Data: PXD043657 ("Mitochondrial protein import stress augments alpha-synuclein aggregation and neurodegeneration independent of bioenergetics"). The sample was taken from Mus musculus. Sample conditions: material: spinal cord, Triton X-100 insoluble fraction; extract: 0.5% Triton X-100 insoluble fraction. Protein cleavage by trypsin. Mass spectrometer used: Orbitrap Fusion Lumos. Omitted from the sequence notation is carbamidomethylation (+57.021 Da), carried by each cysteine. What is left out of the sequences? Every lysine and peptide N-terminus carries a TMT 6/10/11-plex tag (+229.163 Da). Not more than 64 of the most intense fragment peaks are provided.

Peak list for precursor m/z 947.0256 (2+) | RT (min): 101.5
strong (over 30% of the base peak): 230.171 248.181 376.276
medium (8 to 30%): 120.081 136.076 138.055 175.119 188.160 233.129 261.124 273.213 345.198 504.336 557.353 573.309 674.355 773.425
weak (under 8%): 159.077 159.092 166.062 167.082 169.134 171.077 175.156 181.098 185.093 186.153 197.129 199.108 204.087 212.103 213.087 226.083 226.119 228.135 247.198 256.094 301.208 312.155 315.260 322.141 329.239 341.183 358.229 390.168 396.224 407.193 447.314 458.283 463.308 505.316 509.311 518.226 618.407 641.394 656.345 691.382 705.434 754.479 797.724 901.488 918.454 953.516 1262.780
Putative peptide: DLDTVQTWSLEK
Estimated confidence: 0.99
Elemental formula: C79[13C]8H139N17[15N]2O27; Calculated monoisotopic mass: 1892.0297 Da; Intensity explained: 40%; Protein: Microtubule-actin cross-linking factor 1, isoforms 1/2/3/4 (Macf1, Q9QXZ0); Residues: 966-977; Measured neutral mass: 1892.037 Da
Identified fragments:
  159.092 Imm-W
  230.171 cleaved tag
  345.198 b_1
  376.276 y_1
  458.283 b_2
  505.316 y_2
  573.309 b_3
  618.407 y_3
  656.345 b_4-18
  674.355 b_4
  705.434 y_4
  773.425 b_5
  901.488 b_6